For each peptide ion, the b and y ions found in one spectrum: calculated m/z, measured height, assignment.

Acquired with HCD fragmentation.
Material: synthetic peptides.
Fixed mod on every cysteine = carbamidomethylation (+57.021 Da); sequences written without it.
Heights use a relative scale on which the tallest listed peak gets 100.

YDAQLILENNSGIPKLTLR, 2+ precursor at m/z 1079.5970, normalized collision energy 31
727.48,"100.0" (y6)
1454.83,"52.0" (y13)
591.28,"38.0" (b5)
1212.71,"34.0" (y11)
1341.75,"33.0" (y12)
704.36,"27.0" (b6)
478.19,"23.0" (b4)
389.25,"18.0" (y3)
175.12,"15.0" (y1)
279.10,"15.0" (b2)
1098.66,"15.0" (y10)
984.62,"14.0" (y9)
1567.92,"14.0" (y14)
350.13,"12.0" (b3)
784.46,"7.0" (y14^2)
841.00,"7.0" (y15^2)
897.59,"7.0" (y8)
502.33,"6.0" (y4)
817.45,"6.0" (b7)
940.55,"6.0" (y17^2)
840.57,"5.0" (y7)
288.20,"4.0" (y2)

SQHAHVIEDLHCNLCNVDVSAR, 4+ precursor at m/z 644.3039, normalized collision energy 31
547.28,"100.0" (y5)
771.35,"53.0" (b13^2)
432.26,"43.0" (y4)
827.89,"42.0" (b14^2)
964.93,"28.0" (b16^2)
760.39,"24.0" (y7)
333.19,"23.0" (y3)
514.57,"22.0" (b13^3)
646.35,"18.0" (y6)
561.25,"15.0" (b5)
907.91,"15.0" (b15^2)
660.32,"11.0" (b6)
920.43,"11.0" (y8)
330.66,"10.0" (b6^2)
714.33,"10.0" (b12^2)
1017.47,"10.0" (b9)
175.12,"9.0" (y1)
424.19,"8.0" (b4)
552.26,"8.0" (b14^3)
1130.56,"8.0" (b10)
353.16,"7.0" (b3)
216.10,"6.0" (b2)
509.24,"6.0" (b9^2)
634.31,"6.0" (b11^2)
387.21,"5.0" (b7^2)
773.41,"5.0" (b7)
901.40,"4.0" (y15^2)
902.45,"4.0" (b8)
246.16,"2.0" (y2)
281.13,"2.0" (b5^2)
451.73,"2.0" (b8^2)
476.55,"2.0" (b12^3)
722.82,"2.0" (y12^2)
957.94,"2.0" (y16^2)
1147.55,"2.0" (y10)
1267.62,"2.0" (b11)
1307.58,"2.0" (y11)
323.68,"1.0" (y6^2)

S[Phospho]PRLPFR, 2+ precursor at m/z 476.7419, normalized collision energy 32
393.24,"100.0" (y6^2)
419.24,"29.0" (y3)
175.12,"12.0" (y1)
532.32,"10.0" (y4)
344.72,"2.0" (y5^2)

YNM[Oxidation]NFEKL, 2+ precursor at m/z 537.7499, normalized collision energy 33
260.20,"100.0" (y2)
911.43,"73.0" (y7)
797.39,"57.0" (y6)
278.11,"53.0" (b2)
650.35,"48.0" (y5)
132.10,"37.0" (y1)
536.31,"34.0" (y4)
389.24,"29.0" (y3)
425.15,"26.0" (b3)
686.26,"16.0" (b5)
539.19,"14.0" (b4)
399.20,"7.0" (y6^2)
815.30,"6.0" (b6)
456.22,"5.0" (y7^2)